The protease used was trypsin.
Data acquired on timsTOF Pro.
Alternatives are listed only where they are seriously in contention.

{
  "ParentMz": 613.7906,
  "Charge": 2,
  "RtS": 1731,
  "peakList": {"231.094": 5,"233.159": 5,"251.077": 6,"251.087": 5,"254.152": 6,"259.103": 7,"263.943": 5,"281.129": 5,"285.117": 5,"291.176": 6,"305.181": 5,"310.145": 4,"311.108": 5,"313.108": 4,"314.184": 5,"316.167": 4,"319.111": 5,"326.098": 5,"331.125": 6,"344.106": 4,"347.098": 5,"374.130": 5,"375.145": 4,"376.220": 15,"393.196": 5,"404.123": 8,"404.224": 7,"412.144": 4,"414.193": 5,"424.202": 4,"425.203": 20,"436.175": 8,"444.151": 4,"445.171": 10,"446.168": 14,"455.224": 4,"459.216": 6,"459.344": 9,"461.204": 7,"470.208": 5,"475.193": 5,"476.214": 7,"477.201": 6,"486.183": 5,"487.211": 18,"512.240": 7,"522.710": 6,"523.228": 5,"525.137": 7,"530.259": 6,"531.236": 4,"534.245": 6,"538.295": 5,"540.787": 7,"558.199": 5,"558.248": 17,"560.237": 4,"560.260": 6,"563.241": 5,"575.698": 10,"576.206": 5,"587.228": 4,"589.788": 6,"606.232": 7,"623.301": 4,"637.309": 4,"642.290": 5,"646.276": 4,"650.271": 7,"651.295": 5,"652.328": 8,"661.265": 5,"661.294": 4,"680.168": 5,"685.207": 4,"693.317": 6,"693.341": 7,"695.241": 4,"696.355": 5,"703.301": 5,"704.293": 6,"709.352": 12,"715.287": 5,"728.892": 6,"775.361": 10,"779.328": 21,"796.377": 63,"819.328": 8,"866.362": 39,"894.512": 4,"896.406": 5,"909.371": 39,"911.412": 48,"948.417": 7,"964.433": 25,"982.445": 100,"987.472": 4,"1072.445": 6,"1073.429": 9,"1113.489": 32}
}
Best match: IMADSGNIYDK (confidence 99%)
Modifications: none
Formula: C52H83N13O19S
Precursor error: +1.4 ppm
Share of listed intensity explained: 36%
Precursor neutral mass: 1225.567 Da
Residues whose order the peaks leave open: Y9-K11
What each peak is: 259.10 = int(SGN), 316.17 = b3, 331.13 = int(ADSG), 374.13 = int(DSGN), 425.20 = y3, 538.30 = y4, 652.33 = y5, 709.35 = y6, 796.38 = y7, 911.41 = y8, 948.42 = b9-NH3, 964.43 = y9-H2O, 982.45 = y9, 1113.49 = y10